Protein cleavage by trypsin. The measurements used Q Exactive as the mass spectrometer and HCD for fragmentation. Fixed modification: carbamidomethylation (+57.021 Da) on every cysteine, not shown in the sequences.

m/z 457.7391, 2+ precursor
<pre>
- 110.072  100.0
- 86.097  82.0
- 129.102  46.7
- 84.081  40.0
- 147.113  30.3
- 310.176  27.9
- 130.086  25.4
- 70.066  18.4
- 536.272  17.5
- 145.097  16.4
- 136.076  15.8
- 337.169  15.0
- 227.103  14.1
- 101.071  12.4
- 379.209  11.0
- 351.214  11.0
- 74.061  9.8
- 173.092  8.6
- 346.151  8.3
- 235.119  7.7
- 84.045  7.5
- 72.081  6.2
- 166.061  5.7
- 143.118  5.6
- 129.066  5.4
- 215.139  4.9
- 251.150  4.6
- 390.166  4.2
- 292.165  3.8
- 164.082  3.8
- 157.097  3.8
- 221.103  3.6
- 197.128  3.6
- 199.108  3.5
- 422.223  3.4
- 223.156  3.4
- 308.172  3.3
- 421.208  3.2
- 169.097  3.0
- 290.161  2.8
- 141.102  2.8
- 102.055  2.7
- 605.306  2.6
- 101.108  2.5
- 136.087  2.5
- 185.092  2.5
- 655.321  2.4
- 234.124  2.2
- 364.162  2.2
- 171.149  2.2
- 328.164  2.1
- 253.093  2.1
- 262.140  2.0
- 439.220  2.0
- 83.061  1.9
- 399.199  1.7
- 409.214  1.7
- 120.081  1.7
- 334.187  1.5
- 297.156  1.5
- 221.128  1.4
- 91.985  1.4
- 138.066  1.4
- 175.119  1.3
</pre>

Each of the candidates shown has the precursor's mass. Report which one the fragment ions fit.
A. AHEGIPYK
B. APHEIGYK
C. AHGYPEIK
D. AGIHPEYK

Candidate D.

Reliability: 90%
Identified fragments: 70.066 immonium P; 84.045 immonium E-H2O; 84.081 immonium K-NH3; 86.097 immonium L/I; 101.071 a2; 101.108 immonium K; 102.055 immonium E; 110.072 immonium H; 129.066 b2; 129.102 y1-H2O; 130.086 y1-NH3; 136.076 immonium Y; 147.113 y1; 199.108 internal-PE-CO; 223.156 internal-IH-CO; 227.103 internal-PE; 235.119 internal-HP; 251.150 internal-IH; 292.165 y2-H2O; 308.172 internal-GIH; 310.176 y2; 328.164 y5-H2O^2; 337.169 y5^2; 346.151 internal-HPE-H2O; 351.214 a4; 364.162 internal-HPE; 379.209 b4; 390.166 internal-PEY; 421.208 y3-H2O; 422.223 y7^2; 439.220 y3; 536.272 y4; 605.306 b6; 655.321 y5-H2O